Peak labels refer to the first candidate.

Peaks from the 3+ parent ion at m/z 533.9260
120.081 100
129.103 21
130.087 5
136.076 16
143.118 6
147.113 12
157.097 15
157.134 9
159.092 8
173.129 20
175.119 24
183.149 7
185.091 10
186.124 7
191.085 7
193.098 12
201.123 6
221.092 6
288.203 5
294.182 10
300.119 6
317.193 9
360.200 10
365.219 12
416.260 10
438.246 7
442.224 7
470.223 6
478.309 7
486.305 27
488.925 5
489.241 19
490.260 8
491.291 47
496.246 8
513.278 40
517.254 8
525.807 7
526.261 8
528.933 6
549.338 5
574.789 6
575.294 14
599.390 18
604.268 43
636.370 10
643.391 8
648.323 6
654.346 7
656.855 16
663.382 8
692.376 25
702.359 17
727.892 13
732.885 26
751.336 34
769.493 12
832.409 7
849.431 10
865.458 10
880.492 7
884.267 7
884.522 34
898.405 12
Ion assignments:
* 175.119 = y1 +R
* 360.200 = y3 +QG
* 489.241 = y4 +E
* 604.268 = y5 +D
* 751.336 = y6 +F
* 898.405 = y7 +F
* 702.359 = b6
* 849.431 = b7 +F
* 832.409 = b7-NH3
* 120.081 = imm. F
Assignment: K(+57.02)LGMSQFFDEQGR
ID confidence: toss-up, 40%
Runners-up: KLGM(+57.02)SQFFDEQGR, long shot, 20%; (+57.02)-KLGMSQFFDEQGR, long shot, 15%
Localization is not certain.
Measured neutral mass: 1598.756 Da

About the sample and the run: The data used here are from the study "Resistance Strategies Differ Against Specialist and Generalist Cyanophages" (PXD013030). Sample details: organism: Synechococcus; treatment: cyanophage infection. The proteins had been digested by trypsin. The fragmentation method was HCD, and the measurements were made on Q Exactive.